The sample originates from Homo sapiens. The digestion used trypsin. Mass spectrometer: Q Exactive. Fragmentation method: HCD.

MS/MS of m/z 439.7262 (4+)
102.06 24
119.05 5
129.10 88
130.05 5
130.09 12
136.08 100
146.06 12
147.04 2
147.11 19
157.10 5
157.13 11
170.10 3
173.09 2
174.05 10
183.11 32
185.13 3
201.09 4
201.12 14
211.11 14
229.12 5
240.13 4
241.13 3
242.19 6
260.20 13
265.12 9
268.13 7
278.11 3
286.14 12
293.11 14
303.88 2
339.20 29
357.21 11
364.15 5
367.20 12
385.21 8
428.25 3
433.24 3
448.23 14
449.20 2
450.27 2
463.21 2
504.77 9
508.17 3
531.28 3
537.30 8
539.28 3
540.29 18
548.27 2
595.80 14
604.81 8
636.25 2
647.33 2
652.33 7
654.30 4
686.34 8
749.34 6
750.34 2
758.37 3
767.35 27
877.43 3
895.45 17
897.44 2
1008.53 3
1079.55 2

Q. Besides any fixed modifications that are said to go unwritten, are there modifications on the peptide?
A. Yes. To be listed: oxidation to kynurenine on W13.

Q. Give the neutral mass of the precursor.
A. 1754.876 Da, obtained as 4 × (m/z − 1.00728).

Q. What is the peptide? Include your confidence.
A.
* EVGVYEALKDDSW(+3.99)LK [very likely, 90%]

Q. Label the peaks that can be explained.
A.
147.11 y1
260.20 y2
450.27 y3
537.30 y4
652.33 y5
767.35 y6
895.45 y7
448.23 y7(2+)
1008.53 y8
504.77 y8(2+)
540.29 y9(2+)
604.81 y10(2+)
686.34 y11(2+)
229.12 b2
286.14 b3
385.21 b4
548.27 b5
129.10 y1-H2O
130.09 y1-NH3
242.19 y2-H2O
433.24 y3-NH3
749.34 y6-H2O
531.28 y9-H2O(2+)
595.80 y10-H2O(2+)
211.11 b2-H2O
268.13 b3-H2O
367.20 b4-H2O
102.06 a1
201.12 a2
357.21 a4
157.10 internal VG
157.13 internal AL-CO
173.09 internal EA-CO
185.13 internal AL
201.09 internal EA
265.12 internal YE-CO
278.11 internal SW(+3.99)
293.11 internal YE
364.15 internal YEA
428.25 internal ALKD
449.20 internal GVYE
508.17 internal DDSW(+3.99)
136.08 immonium Y

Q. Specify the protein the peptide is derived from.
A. Malate dehydrogenase, cytoplasmic (MDH1, P40925), residues 206 to 220.

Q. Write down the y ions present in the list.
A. y1, y2, y3, y4, y5, y6, y7, y8, y9, y10 and y11.